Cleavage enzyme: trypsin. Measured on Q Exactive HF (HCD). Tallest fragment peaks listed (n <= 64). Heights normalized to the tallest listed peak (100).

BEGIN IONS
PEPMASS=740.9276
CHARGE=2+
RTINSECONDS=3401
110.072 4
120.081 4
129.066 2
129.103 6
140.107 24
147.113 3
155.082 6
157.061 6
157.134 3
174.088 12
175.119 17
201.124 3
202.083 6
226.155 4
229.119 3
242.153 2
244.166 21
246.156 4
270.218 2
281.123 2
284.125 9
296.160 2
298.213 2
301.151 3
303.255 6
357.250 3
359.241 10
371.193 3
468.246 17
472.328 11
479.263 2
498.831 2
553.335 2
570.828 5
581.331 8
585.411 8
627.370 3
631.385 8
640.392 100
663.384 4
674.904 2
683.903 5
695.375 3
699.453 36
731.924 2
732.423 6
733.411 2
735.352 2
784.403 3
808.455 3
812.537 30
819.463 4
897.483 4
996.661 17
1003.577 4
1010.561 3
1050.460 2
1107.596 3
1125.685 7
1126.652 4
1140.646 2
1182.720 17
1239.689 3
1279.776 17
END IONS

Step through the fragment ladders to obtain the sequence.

Precursor neutral mass is 1479.841 Da (m/z 740.9276, charge state 2+).

From the C-terminus, the y series, with water plus one proton (19.018) as its origin:
y1 175.119: +156.101 = R
y? 359.241: +184.122 = perhaps A + L/I (order unknown)
y? 472.328: +113.087 = L/I
y? 585.411: +113.083 = L/I
y? 699.453: +114.042 = N
y? 812.537: +113.084 = L/I
y? 996.661: +184.124 = perhaps A + L/I (order unknown)
y? 1182.720: +186.059 = perhaps A + D, or E + G (order unknown)
y? 1279.776: +97.056 = P
Going from the last y ion to the whole peptide (MH+): 201.07 = perhaps N + S (order unknown)

Putting the steps together: <201.07>P<186.059><184.124>LNLL<184.122>R. This is not a full sequence. Mass does not tell L from I, so L stands for either.

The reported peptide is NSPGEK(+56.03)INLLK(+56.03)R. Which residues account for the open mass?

NS weighs 201.075, for the gap of 201.07.
GE weighs 186.064, for the gap of 186.059.
K(+56.03) weighs 184.121, for the gap of 184.124.
K(+56.03) weighs 184.121, for the gap of 184.122.
Its calculated mass is 1479.841 Da, and the precursor gives 1479.841.

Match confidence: very likely
Interpreted peaks: {"155.082": "int PG", "174.088": "a2", "175.119": "y1", "202.083": "b2", "270.218": "int K(+56.03)I-CO", "281.123": "b3-H2O", "284.125": "int PGE", "298.213": "int K(+56.03)I", "359.241": "y2", "371.193": "int GEK(+56.03)", "468.246": "int PGEK(+56.03)", "472.328": "y3", "498.831": "y7 2+", "581.331": "int PGEK(+56.03)I", "585.411": "y4", "631.385": "y10-H2O 2+", "640.392": "y10 2+", "674.904": "y11-H2O 2+", "683.903": "y11 2+", "695.375": "int PGEK(+56.03)IN", "699.453": "y5", "731.924": "parent-H2O 2+", "732.423": "parent-NH3 2+", "812.537": "y6", "996.661": "y7", "1182.720": "y9", "1279.776": "y10"}